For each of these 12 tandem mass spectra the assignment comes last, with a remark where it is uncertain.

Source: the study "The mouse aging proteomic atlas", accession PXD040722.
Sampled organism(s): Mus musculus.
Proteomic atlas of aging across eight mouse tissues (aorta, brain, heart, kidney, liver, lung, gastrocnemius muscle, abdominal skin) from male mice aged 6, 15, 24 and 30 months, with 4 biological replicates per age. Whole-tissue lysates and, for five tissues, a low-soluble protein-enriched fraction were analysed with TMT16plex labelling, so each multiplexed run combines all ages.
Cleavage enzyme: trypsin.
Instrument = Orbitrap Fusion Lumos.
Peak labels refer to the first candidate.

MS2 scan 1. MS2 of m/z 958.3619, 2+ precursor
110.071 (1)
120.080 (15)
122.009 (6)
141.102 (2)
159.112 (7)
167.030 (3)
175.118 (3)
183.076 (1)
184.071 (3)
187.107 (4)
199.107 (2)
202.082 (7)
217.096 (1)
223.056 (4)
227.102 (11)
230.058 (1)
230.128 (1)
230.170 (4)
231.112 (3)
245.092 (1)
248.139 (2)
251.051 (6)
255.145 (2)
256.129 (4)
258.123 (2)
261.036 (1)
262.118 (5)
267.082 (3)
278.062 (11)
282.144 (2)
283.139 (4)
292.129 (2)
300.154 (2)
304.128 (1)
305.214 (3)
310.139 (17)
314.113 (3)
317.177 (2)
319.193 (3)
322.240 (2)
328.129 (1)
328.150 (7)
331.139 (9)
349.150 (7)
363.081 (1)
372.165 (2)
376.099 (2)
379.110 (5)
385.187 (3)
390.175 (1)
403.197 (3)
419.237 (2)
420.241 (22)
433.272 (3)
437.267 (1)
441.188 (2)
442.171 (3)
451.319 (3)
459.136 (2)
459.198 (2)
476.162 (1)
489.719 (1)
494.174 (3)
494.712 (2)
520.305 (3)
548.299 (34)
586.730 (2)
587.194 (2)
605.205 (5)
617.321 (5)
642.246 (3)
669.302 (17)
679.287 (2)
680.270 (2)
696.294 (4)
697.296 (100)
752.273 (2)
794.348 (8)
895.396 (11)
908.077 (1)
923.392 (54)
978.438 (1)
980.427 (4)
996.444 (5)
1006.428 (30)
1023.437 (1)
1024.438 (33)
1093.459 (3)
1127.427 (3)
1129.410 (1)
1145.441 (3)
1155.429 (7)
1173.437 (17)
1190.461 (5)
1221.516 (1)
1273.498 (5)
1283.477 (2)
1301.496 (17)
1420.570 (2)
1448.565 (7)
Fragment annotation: [(267.082, "y2"), (420.241, "b1"), (548.299, "b2"), (697.296, "b3"), (794.348, "b4"), (923.392, "b5"), (1024.438, "b6"), (1173.437, "b7"), (1301.496, "b8"), (1448.565, "b9"), (679.287, "b3-18"), (680.270, "b3-17"), (1006.428, "b6-18"), (1155.429, "b7-18"), (1283.477, "b8-18"), (520.305, "a2"), (669.302, "a3"), (895.396, "a5"), (996.444, "a6"), (1145.441, "a7"), (1273.498, "a8"), (1420.570, "a9"), (159.112, "int(SV-28)"), (184.071, "int(NS-18)"), (187.107, "int(SV)"), (199.107, "int(PE-28)"), (202.082, "int(NS)"), (223.056, "int(TC[+45.9877]-28)"), (227.102, "int(PE)"), (251.051, "int(TC[+45.9877])"), (262.118, "int(FN)"), (278.062, "int(QC[+45.9877])"), (310.139, "int(PET-18)"), (328.150, "int(PET)"), (331.139, "int(FNS-18)"), (349.150, "int(FNS)"), (376.099, "int(C[+45.9877]PE)"), (379.110, "int(TC[+45.9877]Q)"), (390.175, "int(QFN)"), (605.205, "int(PETC[+45.9877]Q)"), (752.273, "int(PETC[+45.9877]QF)"), (120.080, "immonium F"), (305.214, "whole tag")]
Top hit: [+304.2071]-DQC[+45.9877]PETC[+45.9877]QFNSVC[+45.9877] 90%
From protein: Agrin (Agrn, A2ASQ1)
Position in protein: 288-300
Precursor neutral mass: 1914.709 Da

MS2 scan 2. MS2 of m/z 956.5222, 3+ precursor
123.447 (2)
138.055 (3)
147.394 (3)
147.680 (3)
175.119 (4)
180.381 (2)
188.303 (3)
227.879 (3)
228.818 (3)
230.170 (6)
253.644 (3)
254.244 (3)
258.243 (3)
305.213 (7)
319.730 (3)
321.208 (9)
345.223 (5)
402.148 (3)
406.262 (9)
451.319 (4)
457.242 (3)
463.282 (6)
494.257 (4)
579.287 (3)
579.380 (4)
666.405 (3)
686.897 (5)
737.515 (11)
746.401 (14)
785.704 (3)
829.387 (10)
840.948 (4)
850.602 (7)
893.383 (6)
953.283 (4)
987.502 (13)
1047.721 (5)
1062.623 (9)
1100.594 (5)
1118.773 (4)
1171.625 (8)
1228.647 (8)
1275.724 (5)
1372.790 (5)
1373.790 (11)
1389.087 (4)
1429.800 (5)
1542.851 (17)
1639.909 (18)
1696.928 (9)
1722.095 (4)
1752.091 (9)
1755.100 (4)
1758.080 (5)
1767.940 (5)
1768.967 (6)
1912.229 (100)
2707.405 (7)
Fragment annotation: [(175.119, "y1"), (345.223, "y3"), (1275.724, "y10"), (1372.790, "y11"), (686.897, "y11(2+)"), (1429.800, "y12"), (1542.851, "y13"), (1639.909, "y14"), (1696.928, "y15"), (406.262, "b1"), (463.282, "b2"), (746.401, "b5"), (987.502, "b8"), (1100.594, "b9"), (1171.625, "b10"), (1228.647, "b11"), (457.242, "y4-17"), (305.213, "whole tag")]
Top hit: (+304.21)-TGP(+15.99)P(+15.99)GPSGIAGPP(+15.99)GPP(+15.99)GAAGK(+304.21)EGIR 70% or something unlisted 30%
Precursor neutral mass: 2866.545 Da

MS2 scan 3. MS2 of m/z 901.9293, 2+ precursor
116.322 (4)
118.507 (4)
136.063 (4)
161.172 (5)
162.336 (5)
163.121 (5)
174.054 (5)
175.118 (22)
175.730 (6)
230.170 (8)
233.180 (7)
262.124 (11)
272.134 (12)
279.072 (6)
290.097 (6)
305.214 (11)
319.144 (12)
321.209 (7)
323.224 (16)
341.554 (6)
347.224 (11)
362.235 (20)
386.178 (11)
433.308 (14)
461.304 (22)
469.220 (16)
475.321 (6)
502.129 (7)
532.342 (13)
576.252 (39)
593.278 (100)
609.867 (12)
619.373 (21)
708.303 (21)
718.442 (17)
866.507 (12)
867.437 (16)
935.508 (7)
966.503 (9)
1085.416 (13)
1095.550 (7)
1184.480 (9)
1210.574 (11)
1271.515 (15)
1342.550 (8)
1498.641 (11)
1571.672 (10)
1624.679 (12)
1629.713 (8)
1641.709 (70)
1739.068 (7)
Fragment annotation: [(175.118, "y1"), (593.278, "y4"), (708.303, "y5"), (1085.416, "y8"), (1184.480, "y9"), (1271.515, "y10"), (1342.550, "y11"), (362.235, "b1"), (461.304, "b2"), (532.342, "b3"), (619.373, "b4"), (718.442, "b5"), (867.437, "b6"), (966.503, "b7"), (1095.550, "b8"), (1210.574, "b9"), (272.134, "y2-17"), (386.178, "y3-17"), (576.252, "y4-17"), (433.308, "a2"), (305.214, "whole tag")]
Top hit: [+304.2071]-GVASVC[+45.9877]VEDW[+3.9949]NNR 40% or something unlisted 60%
Precursor neutral mass: 1801.844 Da

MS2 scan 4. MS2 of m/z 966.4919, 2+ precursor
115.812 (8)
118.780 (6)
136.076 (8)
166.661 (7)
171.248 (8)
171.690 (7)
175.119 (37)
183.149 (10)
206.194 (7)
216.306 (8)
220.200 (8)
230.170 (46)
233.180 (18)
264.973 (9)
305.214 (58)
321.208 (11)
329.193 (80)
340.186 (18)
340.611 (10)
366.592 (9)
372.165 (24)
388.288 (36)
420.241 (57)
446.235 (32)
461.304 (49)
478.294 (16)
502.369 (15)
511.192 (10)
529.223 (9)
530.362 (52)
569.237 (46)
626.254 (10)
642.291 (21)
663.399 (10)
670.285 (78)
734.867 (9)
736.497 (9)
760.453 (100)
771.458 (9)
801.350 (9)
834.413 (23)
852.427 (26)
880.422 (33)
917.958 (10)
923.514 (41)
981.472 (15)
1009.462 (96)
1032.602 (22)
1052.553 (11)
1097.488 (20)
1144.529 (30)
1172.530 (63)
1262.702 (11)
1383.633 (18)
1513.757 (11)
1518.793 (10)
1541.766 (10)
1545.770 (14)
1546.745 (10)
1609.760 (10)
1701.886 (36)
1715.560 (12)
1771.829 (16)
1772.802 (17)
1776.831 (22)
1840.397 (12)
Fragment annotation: [(663.399, "y3"), (760.453, "y4"), (923.514, "y5"), (1052.553, "y6"), (1262.702, "y8"), (420.241, "b1"), (569.237, "b2"), (670.285, "b3"), (880.422, "b5"), (1009.462, "b6"), (1172.530, "b7"), (1701.886, "b9"), (642.291, "a3"), (852.427, "a5"), (981.472, "a6"), (1144.529, "a7"), (340.186, "int(PIE)"), (1032.602, "int(PIEYPK[+304.2071])"), (136.076, "immonium Y"), (305.214, "whole tag")]
Top hit: [+304.2071]-DC[+45.9877]TPIEYPK[+304.2071]PD 90%
From protein: Electron transfer flavoprotein-ubiquinone oxidoreductase, mitochondrial (Etfdh, Q921G7)
Position in protein: 500-510
Precursor neutral mass: 1930.969 Da

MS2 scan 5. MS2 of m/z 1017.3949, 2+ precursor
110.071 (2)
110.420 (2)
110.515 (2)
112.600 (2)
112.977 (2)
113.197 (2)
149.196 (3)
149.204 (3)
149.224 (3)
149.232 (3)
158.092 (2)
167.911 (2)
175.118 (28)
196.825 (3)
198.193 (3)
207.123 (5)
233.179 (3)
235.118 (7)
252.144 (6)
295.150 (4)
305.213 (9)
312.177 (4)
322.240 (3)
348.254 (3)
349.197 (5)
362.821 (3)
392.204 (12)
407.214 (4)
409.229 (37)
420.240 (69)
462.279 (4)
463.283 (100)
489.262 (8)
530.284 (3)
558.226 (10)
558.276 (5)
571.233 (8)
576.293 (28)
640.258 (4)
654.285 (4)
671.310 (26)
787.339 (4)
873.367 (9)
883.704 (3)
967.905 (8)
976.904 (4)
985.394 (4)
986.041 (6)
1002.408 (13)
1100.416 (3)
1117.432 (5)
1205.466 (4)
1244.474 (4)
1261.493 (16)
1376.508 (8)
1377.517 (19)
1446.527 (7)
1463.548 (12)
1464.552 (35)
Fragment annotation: [(175.118, "y1"), (312.177, "y2"), (409.229, "y3"), (558.226, "y4"), (671.310, "y5"), (873.367, "y7"), (1002.408, "y8"), (1117.432, "y9"), (1261.493, "y11"), (1376.508, "y12"), (1463.548, "y13"), (420.240, "b1"), (158.092, "y1-17"), (295.150, "y2-17"), (392.204, "y3-17"), (654.285, "y5-17"), (1100.416, "y9-17"), (1244.474, "y11-17"), (1446.527, "y13-17"), (207.123, "int(PH-28)"), (235.118, "int(PH)"), (110.071, "immonium H"), (305.213, "whole tag"), (1377.517, "y12 iso1"), (1464.552, "y13 iso1")]
Top hit: [+304.2071]-DC[+45.9877]SDGSDESDLC[+45.9877]PHR with an M+2 precursor 90%
From protein: Low-density lipoprotein receptor-related protein 2 (Lrp2, A2ARV4)
Position in protein: 3539-3553
Precursor neutral mass: 2032.775 Da (M+2 peak)

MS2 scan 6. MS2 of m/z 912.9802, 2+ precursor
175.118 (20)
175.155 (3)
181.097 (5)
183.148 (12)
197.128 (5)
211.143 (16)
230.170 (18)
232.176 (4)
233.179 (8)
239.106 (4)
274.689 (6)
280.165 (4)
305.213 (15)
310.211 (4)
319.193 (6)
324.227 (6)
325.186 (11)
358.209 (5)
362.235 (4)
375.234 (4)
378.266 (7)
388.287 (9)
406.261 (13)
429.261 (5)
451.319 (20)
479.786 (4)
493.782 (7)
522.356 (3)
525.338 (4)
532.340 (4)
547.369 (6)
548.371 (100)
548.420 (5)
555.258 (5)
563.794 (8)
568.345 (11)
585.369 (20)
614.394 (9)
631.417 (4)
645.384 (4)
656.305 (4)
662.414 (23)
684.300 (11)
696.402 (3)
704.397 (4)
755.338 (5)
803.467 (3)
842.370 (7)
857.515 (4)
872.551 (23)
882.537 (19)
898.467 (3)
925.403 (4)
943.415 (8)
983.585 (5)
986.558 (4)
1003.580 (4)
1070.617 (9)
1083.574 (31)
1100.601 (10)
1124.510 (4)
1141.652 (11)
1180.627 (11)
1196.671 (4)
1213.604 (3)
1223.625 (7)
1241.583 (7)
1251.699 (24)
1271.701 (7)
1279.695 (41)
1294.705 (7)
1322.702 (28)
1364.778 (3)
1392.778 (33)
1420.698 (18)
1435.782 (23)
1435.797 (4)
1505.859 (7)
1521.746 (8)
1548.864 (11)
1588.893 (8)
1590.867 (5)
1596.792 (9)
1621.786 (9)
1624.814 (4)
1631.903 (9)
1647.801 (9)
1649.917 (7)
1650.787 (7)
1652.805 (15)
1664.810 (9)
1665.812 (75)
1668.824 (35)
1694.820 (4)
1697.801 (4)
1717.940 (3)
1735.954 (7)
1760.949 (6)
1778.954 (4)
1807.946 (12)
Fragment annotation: [(175.118, "y1"), (375.234, "y3"), (585.369, "y5"), (882.537, "y8"), (983.585, "y9"), (1070.617, "y10"), (1141.652, "y11"), (406.261, "b1"), (555.258, "b2"), (684.300, "b3"), (755.338, "b4"), (842.370, "b5"), (943.415, "b6"), (358.209, "y3-17"), (568.345, "y5-17"), (925.403, "b6-18"), (378.266, "a1"), (656.305, "a3"), (305.213, "whole tag")]
Top hit: [+304.2071]-TC[+45.9877]EASTPTVPLLSR 90%
From protein: Basal cell adhesion molecule (Bcam, Q9R069)
Position in protein: 417-430
Precursor neutral mass: 1823.946 Da

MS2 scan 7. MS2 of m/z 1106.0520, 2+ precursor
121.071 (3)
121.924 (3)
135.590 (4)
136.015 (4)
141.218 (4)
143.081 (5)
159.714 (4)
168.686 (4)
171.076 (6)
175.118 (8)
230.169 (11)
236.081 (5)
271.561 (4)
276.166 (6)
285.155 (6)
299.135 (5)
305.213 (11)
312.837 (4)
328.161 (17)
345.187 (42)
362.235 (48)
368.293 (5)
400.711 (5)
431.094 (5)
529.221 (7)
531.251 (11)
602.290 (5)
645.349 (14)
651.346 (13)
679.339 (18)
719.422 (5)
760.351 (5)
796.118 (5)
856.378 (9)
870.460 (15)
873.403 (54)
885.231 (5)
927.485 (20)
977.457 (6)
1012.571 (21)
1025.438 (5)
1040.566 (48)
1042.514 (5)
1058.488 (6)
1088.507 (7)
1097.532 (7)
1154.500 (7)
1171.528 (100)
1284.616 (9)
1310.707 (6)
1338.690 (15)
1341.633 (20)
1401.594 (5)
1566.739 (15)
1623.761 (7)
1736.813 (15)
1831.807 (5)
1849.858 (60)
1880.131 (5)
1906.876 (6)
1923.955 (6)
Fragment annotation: [(175.118, "y1"), (345.187, "y3"), (531.251, "y5"), (602.290, "y6"), (760.351, "y8"), (873.403, "y9"), (1058.488, "y11"), (1171.528, "y12"), (1284.616, "y13"), (1341.633, "y14"), (1566.739, "y16"), (1623.761, "y17"), (1736.813, "y18"), (1849.858, "y19"), (362.235, "b1"), (645.349, "b4"), (870.460, "b6"), (927.485, "b7"), (1040.566, "b8"), (1338.690, "b11"), (328.161, "y3-17"), (856.378, "y9-17"), (1154.500, "y12-17"), (1012.571, "a8"), (1097.532, "p-17(2+)"), (143.081, "int(P(+15.99)G-28)"), (171.076, "int(P(+15.99)G)"), (299.135, "int(P(+15.99)GQ)"), (529.221, "int(P(+15.99)GTAGE)"), (305.213, "whole tag")]
Top hit: (+304.21)-GP(+15.99)P(+15.99)GPQGLP(+15.99)GQP(+15.99)GTAGEP(+15.99)GR 75% or something unlisted 25%
Precursor neutral mass: 2210.089 Da

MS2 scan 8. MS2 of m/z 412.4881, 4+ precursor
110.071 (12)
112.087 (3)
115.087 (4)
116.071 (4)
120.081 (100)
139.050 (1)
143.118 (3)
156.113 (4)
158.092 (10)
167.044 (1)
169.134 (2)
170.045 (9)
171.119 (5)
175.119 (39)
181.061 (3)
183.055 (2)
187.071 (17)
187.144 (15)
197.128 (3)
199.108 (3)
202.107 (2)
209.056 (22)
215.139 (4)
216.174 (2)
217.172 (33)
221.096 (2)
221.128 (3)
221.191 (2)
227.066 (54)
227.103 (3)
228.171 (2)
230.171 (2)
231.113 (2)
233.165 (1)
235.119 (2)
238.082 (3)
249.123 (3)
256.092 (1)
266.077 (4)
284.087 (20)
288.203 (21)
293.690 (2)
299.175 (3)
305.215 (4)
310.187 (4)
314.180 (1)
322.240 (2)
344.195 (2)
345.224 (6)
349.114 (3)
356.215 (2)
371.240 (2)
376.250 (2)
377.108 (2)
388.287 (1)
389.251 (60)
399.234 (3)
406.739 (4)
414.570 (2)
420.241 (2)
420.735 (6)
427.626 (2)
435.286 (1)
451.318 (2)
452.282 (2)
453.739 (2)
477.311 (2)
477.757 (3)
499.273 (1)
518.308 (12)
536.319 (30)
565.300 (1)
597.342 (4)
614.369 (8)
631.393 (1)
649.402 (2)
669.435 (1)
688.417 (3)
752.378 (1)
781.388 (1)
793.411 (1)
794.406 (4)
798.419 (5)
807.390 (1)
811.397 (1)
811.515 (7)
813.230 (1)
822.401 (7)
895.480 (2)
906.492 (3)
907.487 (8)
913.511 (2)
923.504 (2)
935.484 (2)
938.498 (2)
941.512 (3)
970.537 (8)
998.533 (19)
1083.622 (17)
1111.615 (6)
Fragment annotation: [(175.119, "y1"), (288.203, "y2"), (389.251, "y3"), (536.319, "y4"), (649.402, "y5"), (614.369, "b2"), (356.215, "b3(2+)"), (420.735, "b4(2+)"), (941.512, "b5"), (998.533, "b6"), (1111.615, "b7"), (158.092, "y1-17"), (371.240, "y3-18"), (518.308, "y4-18"), (631.393, "y5-18"), (688.417, "y6-18"), (597.342, "b2-17"), (299.175, "b2-17(2+)"), (923.504, "b5-18"), (913.511, "a5"), (970.537, "a6"), (1083.622, "a7"), (187.144, "int(TL-28)"), (197.128, "int(TL-18)"), (199.108, "int(PE-28)"), (215.139, "int(TL)"), (221.128, "int(FT-28)"), (227.103, "int(PE)"), (231.113, "int(FT-18)"), (249.123, "int(FT)"), (110.071, "immonium H"), (112.087, "immonium R-17"), (120.081, "immonium F"), (305.215, "whole tag")]
Top hit: (+304.21)-RH(+15.99)PETGLFTLR 60% or something unlisted 40%
Precursor neutral mass: 1645.923 Da

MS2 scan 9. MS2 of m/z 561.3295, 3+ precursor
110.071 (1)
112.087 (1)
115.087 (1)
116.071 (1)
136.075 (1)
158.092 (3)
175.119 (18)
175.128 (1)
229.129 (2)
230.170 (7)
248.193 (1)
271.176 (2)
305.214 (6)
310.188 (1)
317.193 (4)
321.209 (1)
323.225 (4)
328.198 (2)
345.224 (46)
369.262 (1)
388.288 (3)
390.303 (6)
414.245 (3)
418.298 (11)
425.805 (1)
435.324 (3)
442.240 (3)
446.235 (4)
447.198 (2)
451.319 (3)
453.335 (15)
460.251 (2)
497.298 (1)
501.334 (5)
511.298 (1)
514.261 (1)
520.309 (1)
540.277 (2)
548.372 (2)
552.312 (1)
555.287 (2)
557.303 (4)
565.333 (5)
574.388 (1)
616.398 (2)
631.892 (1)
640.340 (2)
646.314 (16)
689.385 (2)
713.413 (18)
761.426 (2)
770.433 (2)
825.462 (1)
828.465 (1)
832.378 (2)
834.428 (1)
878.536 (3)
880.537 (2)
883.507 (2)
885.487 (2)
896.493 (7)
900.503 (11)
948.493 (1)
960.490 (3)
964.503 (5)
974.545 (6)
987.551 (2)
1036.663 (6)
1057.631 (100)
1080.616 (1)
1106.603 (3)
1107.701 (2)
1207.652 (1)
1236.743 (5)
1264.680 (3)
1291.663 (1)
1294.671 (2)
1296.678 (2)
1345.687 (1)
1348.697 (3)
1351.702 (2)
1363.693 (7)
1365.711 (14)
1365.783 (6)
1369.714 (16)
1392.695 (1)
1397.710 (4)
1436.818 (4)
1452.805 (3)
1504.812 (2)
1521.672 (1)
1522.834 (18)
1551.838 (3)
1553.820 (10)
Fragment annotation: [(175.119, "y1"), (317.193, "y3"), (446.235, "y4"), (646.314, "y6"), (832.378, "y8"), (1264.680, "y9"), (418.298, "b1"), (425.805, "b2(2+)"), (1036.663, "b4"), (1107.701, "b5"), (1236.743, "b6"), (1365.783, "b7"), (1436.818, "b8"), (158.092, "y1-17"), (229.129, "y2-17"), (390.303, "a1"), (112.087, "immonium R-17"), (305.214, "whole tag")]
Top hit: (+304.21)-IK(+304.21)EGAEEAAR 75% or something unlisted 25%
Precursor neutral mass: 1680.967 Da

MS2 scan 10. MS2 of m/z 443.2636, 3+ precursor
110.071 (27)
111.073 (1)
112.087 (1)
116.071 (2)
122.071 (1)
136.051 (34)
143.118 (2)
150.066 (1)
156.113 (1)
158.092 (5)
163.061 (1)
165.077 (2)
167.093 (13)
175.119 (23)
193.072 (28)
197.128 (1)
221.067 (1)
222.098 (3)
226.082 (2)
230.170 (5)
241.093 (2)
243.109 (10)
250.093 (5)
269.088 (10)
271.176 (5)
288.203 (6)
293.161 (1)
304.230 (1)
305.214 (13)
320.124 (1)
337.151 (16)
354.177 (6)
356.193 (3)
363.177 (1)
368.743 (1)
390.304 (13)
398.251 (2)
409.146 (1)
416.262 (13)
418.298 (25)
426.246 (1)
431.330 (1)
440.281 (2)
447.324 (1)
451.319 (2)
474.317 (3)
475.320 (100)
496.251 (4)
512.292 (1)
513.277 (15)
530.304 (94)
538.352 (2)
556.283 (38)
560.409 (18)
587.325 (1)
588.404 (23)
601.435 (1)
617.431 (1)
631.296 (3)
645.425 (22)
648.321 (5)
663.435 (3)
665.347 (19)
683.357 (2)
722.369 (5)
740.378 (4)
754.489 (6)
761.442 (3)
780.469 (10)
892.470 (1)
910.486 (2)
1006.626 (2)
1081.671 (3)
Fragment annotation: [(175.119, "y1"), (288.203, "y2"), (416.262, "y3"), (530.304, "y4"), (683.357, "y5"), (740.378, "y6"), (910.486, "y8"), (418.298, "b1"), (475.320, "b2"), (588.404, "b3"), (645.425, "b4"), (158.092, "y1-17"), (271.176, "y2-17"), (398.251, "y3-18"), (512.292, "y4-18"), (513.277, "y4-17"), (780.469, "b5-18"), (390.304, "a1"), (447.324, "a2"), (560.409, "a3"), (617.431, "a4"), (243.109, "int(NQ)"), (356.193, "int(NQI)"), (110.071, "immonium H"), (112.087, "immonium R-17"), (305.214, "whole tag"), (111.073, "immonium H iso1")]
Top hit: (+304.21)-LGLGH(+15.99)NQIR 90%
Modifications: a TMTpro tag on the N-terminus and oxidation on H5
From protein: Biglycan (Bgn, P28653)
Position in protein: 259-267
Precursor neutral mass: 1326.769 Da

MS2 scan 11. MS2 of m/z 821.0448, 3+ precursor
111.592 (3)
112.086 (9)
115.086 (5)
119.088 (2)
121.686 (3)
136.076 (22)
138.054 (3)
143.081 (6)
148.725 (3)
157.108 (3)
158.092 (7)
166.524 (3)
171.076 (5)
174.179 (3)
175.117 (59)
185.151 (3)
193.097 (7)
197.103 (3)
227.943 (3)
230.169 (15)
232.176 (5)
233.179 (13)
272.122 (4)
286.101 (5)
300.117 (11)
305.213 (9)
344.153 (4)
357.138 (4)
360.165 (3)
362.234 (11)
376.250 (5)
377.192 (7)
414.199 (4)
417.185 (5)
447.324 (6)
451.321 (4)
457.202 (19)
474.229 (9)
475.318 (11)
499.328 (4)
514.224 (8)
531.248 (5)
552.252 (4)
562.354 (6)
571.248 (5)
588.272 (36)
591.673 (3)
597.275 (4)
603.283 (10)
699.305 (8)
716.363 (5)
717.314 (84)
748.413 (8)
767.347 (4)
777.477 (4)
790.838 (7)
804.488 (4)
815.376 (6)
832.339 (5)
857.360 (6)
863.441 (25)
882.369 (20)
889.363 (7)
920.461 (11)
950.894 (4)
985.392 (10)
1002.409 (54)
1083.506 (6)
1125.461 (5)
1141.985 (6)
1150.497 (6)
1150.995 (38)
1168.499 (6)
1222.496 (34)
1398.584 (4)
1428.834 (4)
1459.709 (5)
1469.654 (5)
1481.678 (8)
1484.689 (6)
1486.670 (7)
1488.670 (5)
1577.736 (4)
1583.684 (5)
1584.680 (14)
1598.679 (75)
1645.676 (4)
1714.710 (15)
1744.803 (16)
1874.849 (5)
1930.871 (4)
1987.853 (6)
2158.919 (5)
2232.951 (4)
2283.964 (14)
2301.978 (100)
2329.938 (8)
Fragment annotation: [(175.117, "y1"), (474.229, "y4"), (531.248, "y5"), (588.272, "y6"), (717.314, "y7"), (832.339, "y8"), (889.363, "y9"), (1002.409, "y10"), (1222.496, "y12"), (1598.679, "y15"), (857.360, "y16(2+)"), (362.234, "b1"), (475.318, "b2"), (562.354, "b3"), (748.413, "b5"), (863.441, "b6"), (920.461, "b7"), (1459.709, "b11"), (1744.803, "b14"), (1930.871, "b16"), (157.108, "y1-18"), (158.092, "y1-17"), (344.153, "y3-17"), (457.202, "y4-17"), (514.224, "y5-17"), (571.248, "y6-17"), (699.305, "y7-18"), (790.838, "y15-18(2+)"), (447.324, "a2"), (143.081, "int(P(+15.99)G-28)"), (171.076, "int(P(+15.99)G)"), (286.101, "int(P(+15.99)GD)"), (300.117, "int(P(+15.99)GE)"), (357.138, "int(EGGP(+15.99))"), (377.192, "int(GYR)"), (112.086, "immonium R-17"), (136.076, "immonium Y"), (305.213, "whole tag")]
Top hit: (+304.21)-GISGEDGYRGYP(+15.99)GDEGGP(+15.99)GER 75% or something unlisted 25%
Precursor neutral mass: 2460.113 Da

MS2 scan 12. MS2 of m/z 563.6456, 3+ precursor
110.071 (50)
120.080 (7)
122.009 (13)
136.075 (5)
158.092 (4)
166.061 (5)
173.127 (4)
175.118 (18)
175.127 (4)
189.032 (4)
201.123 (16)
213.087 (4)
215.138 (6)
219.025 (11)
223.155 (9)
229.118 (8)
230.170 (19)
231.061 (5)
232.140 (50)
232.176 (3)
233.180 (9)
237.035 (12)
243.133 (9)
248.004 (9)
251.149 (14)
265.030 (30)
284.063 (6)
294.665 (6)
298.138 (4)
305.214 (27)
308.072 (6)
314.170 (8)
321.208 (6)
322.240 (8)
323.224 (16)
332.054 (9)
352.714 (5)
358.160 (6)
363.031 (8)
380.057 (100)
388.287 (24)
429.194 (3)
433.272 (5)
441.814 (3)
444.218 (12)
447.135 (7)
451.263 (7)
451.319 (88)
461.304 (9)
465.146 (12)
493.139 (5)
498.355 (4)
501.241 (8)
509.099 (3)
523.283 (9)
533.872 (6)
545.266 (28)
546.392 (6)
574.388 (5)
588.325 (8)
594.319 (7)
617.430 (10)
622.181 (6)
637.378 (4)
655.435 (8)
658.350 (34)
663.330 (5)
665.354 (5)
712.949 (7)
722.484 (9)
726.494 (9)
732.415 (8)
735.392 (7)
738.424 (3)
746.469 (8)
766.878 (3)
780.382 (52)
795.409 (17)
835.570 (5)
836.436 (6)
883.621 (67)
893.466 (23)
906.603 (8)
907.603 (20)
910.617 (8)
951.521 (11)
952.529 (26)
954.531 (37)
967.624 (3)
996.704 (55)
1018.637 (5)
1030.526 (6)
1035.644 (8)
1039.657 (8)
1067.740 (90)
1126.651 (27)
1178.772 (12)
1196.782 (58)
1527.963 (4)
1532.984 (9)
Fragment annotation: [(451.319, "y1"), (883.621, "y2"), (996.704, "y3"), (1067.740, "y4"), (1196.782, "y5"), (655.435, "y6(2+)"), (712.949, "y7(2+)"), (265.030, "b2"), (380.057, "b3"), (493.139, "b4"), (622.181, "b5"), (1178.772, "y5-18"), (122.009, "a1"), (237.035, "a2"), (465.146, "a4"), (314.170, "int(LEA)"), (358.160, "int(DLE)"), (429.194, "int(DLEA)"), (617.430, "int(ALK[+304.2071])"), (746.469, "int(EALK[+304.2071])"), (305.214, "whole tag")]
Top hit: C[+45.9877]DDLEALK[+304.2071]K[+304.2071] 90%
From protein: Integrin beta-1 (Itgb1, P09055)
Position in protein: 64-72
Precursor neutral mass: 1687.915 Da